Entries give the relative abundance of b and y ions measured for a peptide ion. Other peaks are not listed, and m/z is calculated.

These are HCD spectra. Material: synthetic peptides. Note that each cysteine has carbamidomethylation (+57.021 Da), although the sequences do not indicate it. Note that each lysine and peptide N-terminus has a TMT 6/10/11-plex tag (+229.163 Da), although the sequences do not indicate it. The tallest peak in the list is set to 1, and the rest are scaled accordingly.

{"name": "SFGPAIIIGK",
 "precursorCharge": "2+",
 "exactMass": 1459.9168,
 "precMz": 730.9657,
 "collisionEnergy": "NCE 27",
 "mz": [433.30, 659.47, 521.29, 802.47, 464.27, 317.20, 546.38, 940.64, 997.66, 689.38, 1028.63, 376.28, 915.55, 772.55, 572.87],
 "intensity": [1.000, 0.750, 0.700, 0.670, 0.660, 0.650, 0.640, 0.350, 0.350, 0.320, 0.320, 0.310, 0.310, 0.210, 0.050],
 "ion": ["y2", "y4", "b3", "b6", "b2", "b1", "y3", "y7", "y8", "b5", "b8", "y1", "b7", "y5", "y9(2+)"]}

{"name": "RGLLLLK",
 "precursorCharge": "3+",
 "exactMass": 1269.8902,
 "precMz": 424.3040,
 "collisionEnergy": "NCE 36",
 "mz": [489.36, 376.28, 602.44, 335.23, 391.78, 669.46, 782.54, 222.15, 278.69, 448.32, 556.38, 193.64, 895.63, 715.53, 245.18, 386.27, 885.63, 443.29, 828.61],
 "intensity": [1.000, 0.680, 0.350, 0.240, 0.220, 0.200, 0.160, 0.120, 0.120, 0.100, 0.100, 0.070, 0.070, 0.050, 0.040, 0.040, 0.030, 0.020, 0.020],
 "ion": ["y2", "y1", "y3", "b4(2+)", "b5(2+)", "b4", "b5", "b2(2+)", "b3(2+)", "b6(2+)", "b3", "b1(2+)", "b6", "y4", "y2(2+)", "b1", "y6", "b2", "y5"]}

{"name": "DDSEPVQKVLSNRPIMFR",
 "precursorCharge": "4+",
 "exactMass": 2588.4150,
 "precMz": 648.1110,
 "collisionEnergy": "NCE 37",
 "mz": [676.30, 638.72, 175.12, 663.36, 460.22, 710.74, 547.26, 643.03, 679.37, 728.91, 749.08, 805.78, 872.42, 345.20, 785.45],
 "intensity": [1.000, 0.636, 0.545, 0.545, 0.364, 0.364, 0.273, 0.182, 0.182, 0.182, 0.182, 0.182, 0.182, 0.091, 0.091],
 "ion": ["b4", "y14(3+)", "y1", "y5", "b2", "y16(3+)", "b3", "b13(3+)", "b8(2+)", "b9(2+)", "y17(3+)", "b17(3+)", "b6", "b1", "b10(2+)"]}

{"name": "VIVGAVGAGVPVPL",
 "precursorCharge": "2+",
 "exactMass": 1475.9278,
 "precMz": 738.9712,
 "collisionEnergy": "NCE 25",
 "mz": [229.15, 1052.67, 1248.79, 425.28, 953.60, 768.52, 896.58, 669.45, 825.54, 541.39],
 "intensity": [1.000, 0.490, 0.250, 0.200, 0.150, 0.070, 0.060, 0.030, 0.030, 0.020],
 "ion": ["y2", "b10", "b12", "y4", "b9", "b6", "b8", "b5", "b7", "b3"]}

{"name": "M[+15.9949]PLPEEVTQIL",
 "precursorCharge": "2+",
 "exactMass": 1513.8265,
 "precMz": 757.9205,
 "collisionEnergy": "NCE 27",
 "mz": [587.34, 942.48, 1041.55, 813.44, 1142.60, 1270.66, 245.19, 377.21, 474.29, 132.10, 373.24, 928.50],
 "intensity": [1.000, 0.953, 0.625, 0.281, 0.250, 0.250, 0.234, 0.141, 0.078, 0.062, 0.062, 0.031],
 "ion": ["b3", "b6", "b7", "b5", "b8", "b9", "y2", "b1", "y4", "y1", "y3", "y8"]}

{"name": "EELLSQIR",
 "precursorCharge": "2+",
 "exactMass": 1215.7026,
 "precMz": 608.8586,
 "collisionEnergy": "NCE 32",
 "mz": [175.12, 714.42, 929.51, 601.34, 488.26, 858.50, 729.46, 801.46, 1042.60, 359.21, 616.38, 503.29, 288.20, 416.26],
 "intensity": [1.000, 0.760, 0.740, 0.710, 0.520, 0.460, 0.450, 0.390, 0.380, 0.370, 0.200, 0.170, 0.100, 0.060],
 "ion": ["y1", "b4", "b6", "b3", "b2", "y7", "y6", "b5", "b7", "b1", "y5", "y4", "y2", "y3"]}

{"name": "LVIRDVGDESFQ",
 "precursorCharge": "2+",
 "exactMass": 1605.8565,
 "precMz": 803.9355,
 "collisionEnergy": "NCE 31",
 "mz": [549.33, 730.90, 613.85, 657.37, 147.08, 294.14, 343.25, 826.53, 442.32, 1264.62, 1097.65, 555.41, 1165.55, 1313.73, 1226.69, 1460.79, 381.18, 463.31, 491.82, 711.51, 925.60, 1052.46, 510.22, 682.27, 982.62],
 "intensity": [1.000, 0.380, 0.280, 0.280, 0.260, 0.150, 0.130, 0.090, 0.080, 0.080, 0.060, 0.050, 0.050, 0.050, 0.040, 0.040, 0.030, 0.030, 0.020, 0.020, 0.020, 0.020, 0.010, 0.010, 0.010],
 "ion": ["b8(2+)", "b11(2+)", "b9(2+)", "b10(2+)", "y1", "y2", "b1", "b5", "b2", "y11", "b8", "b3", "y10", "b10", "b9", "b11", "y3", "b6(2+)", "b7(2+)", "b4", "b6", "y9", "y4", "y6", "b7"]}

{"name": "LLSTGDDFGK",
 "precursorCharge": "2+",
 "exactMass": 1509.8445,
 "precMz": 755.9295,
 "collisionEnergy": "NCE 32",
 "mz": [343.25, 580.37, 456.34, 931.49, 1055.52, 695.39, 1168.60, 816.47, 543.37, 433.30, 867.44, 968.49, 376.28, 644.42, 810.42, 1078.56],
 "intensity": [1.000, 1.000, 0.700, 0.700, 0.700, 0.600, 0.600, 0.500, 0.400, 0.300, 0.300, 0.300, 0.200, 0.200, 0.100, 0.100],
 "ion": ["b1", "y3", "b2", "b7", "y8", "y4", "y9", "b6", "b3", "y2", "y6", "y7", "y1", "b4", "y5", "b8"]}

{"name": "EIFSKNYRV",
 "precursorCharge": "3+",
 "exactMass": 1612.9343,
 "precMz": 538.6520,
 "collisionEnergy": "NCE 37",
 "mz": [589.35, 532.33, 670.88, 472.30, 628.37, 359.21, 619.37, 571.83, 118.09, 706.40, 274.19, 498.30, 551.29, 454.78, 437.25],
 "intensity": [1.000, 0.734, 0.521, 0.458, 0.447, 0.426, 0.245, 0.181, 0.106, 0.096, 0.064, 0.064, 0.064, 0.053, 0.043],
 "ion": ["b6(2+)", "b5(2+)", "b7(2+)", "b2", "y8(2+)", "b1", "b3", "y7(2+)", "y1", "b4", "y2", "y6(2+)", "y4", "y5(2+)", "y3"]}

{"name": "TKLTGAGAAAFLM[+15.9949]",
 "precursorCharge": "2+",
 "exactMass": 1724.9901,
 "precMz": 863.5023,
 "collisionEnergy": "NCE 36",
 "mz": [650.90, 615.38, 579.87, 166.05, 279.14, 724.44, 544.35, 1229.76, 1158.72, 1300.80, 515.84, 426.21, 688.48, 801.56, 1087.69, 902.61, 1030.67, 780.98, 959.63, 1447.87, 497.24],
 "intensity": [1.000, 0.950, 0.470, 0.310, 0.260, 0.180, 0.160, 0.080, 0.070, 0.070, 0.050, 0.040, 0.040, 0.040, 0.040, 0.030, 0.030, 0.020, 0.020, 0.020, 0.010],
 "ion": ["b10(2+)", "b9(2+)", "b8(2+)", "y1", "y2", "b11(2+)", "b7(2+)", "b9", "b8", "b10", "b6(2+)", "y3", "b2", "b3", "b7", "b4", "b6", "b12(2+)", "b5", "b11", "y4"]}

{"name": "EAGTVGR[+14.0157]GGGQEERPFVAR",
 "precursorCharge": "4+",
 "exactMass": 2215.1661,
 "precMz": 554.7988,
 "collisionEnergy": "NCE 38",
 "mz": [437.75, 589.35, 671.85, 543.28, 651.83, 175.12, 543.63, 588.32, 681.36, 607.33, 373.23, 657.68, 736.37, 619.99, 624.66, 295.18, 359.21, 487.27, 492.29, 744.41, 345.22, 457.77, 623.32, 246.16, 430.25, 514.79, 594.81, 596.32, 502.27, 566.30],
 "intensity": [1.000, 0.680, 0.680, 0.450, 0.410, 0.400, 0.340, 0.310, 0.270, 0.250, 0.220, 0.200, 0.170, 0.160, 0.160, 0.120, 0.090, 0.090, 0.080, 0.080, 0.070, 0.070, 0.070, 0.060, 0.040, 0.030, 0.030, 0.030, 0.020, 0.010],
 "ion": ["y7(2+)", "y5", "b12(2+)", "b14(3+)", "y12(2+)", "y1", "y15(3+)", "b4", "b18(3+)", "b11(2+)", "y6(2+)", "b17(3+)", "b13(2+)", "y18(3+)", "b16(3+)", "y5(2+)", "b1", "b3", "y4", "b6", "y3", "b7(2+)", "y11(2+)", "y2", "b2", "b9(2+)", "y10(2+)", "y17(3+)", "y8(2+)", "y9(2+)"]}

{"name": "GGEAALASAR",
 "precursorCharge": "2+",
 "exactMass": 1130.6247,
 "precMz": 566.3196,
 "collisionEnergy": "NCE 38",
 "mz": [615.33, 175.12, 728.41, 799.45, 544.29, 659.38, 473.26, 886.48, 287.19, 246.16, 404.23, 588.35, 845.45, 333.19, 344.21, 517.31, 788.43],
 "intensity": [1.000, 0.920, 0.500, 0.320, 0.300, 0.250, 0.240, 0.200, 0.110, 0.090, 0.090, 0.090, 0.080, 0.060, 0.060, 0.060, 0.030],
 "ion": ["b5", "y1", "b6", "b7", "b4", "y7", "b3", "b8", "b1", "y2", "y4", "y6", "y9", "y3", "b2", "y5", "y8"]}

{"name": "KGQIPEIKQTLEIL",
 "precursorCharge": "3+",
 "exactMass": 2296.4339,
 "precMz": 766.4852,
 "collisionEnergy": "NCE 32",
 "mz": [443.30, 386.76, 1027.13, 556.35, 245.19, 791.52, 885.59, 1412.86, 612.89, 772.51, 855.55, 906.07, 962.61, 132.10, 706.93, 1073.68, 294.22, 587.43, 1083.68, 1186.76],
 "intensity": [1.000, 0.700, 0.300, 0.267, 0.167, 0.167, 0.167, 0.167, 0.133, 0.100, 0.100, 0.100, 0.100, 0.067, 0.067, 0.067, 0.033, 0.033, 0.033, 0.033],
 "ion": ["b4(2+)", "b3(2+)", "b12(2+)", "b6(2+)", "y2", "b8(2+)", "b4", "y10", "b7(2+)", "b3", "b9(2+)", "b10(2+)", "b11(2+)", "y1", "y10(2+)", "y7", "b1(2+)", "b1", "b13(2+)", "y8"]}

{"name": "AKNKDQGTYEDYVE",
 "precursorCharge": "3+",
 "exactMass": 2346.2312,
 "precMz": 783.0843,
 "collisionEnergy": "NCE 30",
 "mz": [622.90, 969.53, 247.13, 148.06, 1051.06, 686.93, 912.02, 765.96, 847.50, 1100.60],
 "intensity": [1.000, 0.937, 0.750, 0.563, 0.563, 0.125, 0.125, 0.062, 0.062, 0.062],
 "ion": ["b5(2+)", "b11(2+)", "y2", "y1", "b12(2+)", "b6(2+)", "b10(2+)", "b8(2+)", "b9(2+)", "b13(2+)"]}